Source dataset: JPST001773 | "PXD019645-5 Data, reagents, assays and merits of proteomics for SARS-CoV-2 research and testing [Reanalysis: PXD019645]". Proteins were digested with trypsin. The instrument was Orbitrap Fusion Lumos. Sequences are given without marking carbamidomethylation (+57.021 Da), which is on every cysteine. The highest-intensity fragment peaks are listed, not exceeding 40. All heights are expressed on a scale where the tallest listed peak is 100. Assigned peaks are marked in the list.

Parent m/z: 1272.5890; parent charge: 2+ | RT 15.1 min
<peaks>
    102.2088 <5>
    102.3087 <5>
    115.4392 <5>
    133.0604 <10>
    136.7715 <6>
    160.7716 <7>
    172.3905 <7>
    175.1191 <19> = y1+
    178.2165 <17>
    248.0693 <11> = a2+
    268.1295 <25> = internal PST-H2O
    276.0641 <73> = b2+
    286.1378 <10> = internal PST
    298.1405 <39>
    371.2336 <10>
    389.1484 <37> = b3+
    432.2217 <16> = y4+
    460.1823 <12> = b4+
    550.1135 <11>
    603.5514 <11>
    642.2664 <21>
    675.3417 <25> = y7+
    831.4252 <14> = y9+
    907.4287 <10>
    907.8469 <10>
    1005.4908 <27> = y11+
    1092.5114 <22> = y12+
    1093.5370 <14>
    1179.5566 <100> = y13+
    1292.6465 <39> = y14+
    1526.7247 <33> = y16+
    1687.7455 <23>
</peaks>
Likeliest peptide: DCLAPSTLCSFISSSSGVSGVGAER
Probability: 99%
Modifications: only the fixed ones | Formula: C104H170N30O40S2 | Monoisotopic mass: 2543.1632 Da | Precursor error: +0.1 ppm | Intensity explained: 68% | Bond coverage: 12 of 24 | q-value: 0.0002 | Precursor neutral mass: 2543.163 Da | Order not shown by the fragments: D1-C2, P5-C9, S10-F11, G17-V18, S19-V21, G22-E24